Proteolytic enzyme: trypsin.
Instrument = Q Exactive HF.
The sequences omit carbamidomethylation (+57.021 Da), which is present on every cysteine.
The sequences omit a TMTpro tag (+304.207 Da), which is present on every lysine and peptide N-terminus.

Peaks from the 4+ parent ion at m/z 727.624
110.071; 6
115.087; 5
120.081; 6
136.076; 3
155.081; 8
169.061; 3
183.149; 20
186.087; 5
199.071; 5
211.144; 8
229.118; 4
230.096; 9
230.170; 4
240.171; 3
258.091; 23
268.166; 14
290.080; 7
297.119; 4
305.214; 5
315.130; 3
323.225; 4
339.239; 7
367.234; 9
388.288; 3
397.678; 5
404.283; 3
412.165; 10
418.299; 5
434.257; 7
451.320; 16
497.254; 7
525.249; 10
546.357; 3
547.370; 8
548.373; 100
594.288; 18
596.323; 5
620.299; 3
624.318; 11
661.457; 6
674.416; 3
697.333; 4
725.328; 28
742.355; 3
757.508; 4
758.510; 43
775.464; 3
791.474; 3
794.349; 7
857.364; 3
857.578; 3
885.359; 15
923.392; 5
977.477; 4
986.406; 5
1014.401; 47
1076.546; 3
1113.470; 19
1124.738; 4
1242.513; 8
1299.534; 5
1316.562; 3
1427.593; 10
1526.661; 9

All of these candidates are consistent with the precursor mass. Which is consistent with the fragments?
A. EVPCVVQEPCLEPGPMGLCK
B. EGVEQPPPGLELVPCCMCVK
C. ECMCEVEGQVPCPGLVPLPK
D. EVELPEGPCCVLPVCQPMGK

ECMCEVEGQVPCPGLVPLPK, choice C.

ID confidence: 99%
Ion assignments: internal PG 155.08; internal PL-CO 183.15; internal GQ 186.09; internal PL 211.14; internal EV 229.12; internal PC-CO 230.10; internal PC 258.09; internal PGL 268.17; internal CE 290.08; internal EGQ-H2O 297.12; cleaved tag 305.21; internal EGQ 315.13; internal PGLV 367.23; internal PCPG 412.17; b_1 434.26; y_1 451.32; internal PCPGL 525.25; y_2 548.37; b_2 594.29; internal PCPGLV 624.32; y_3 661.46; a_3 697.33; b_3 725.33; y_4 758.51; a_4 857.36; y_5 857.58; b_4 885.36; a_5 986.41; b_5 1014.40; b_6 1113.47; y_8 1124.74; b_7 1242.51; b_8 1299.53; b_9 1427.59; b_10 1526.66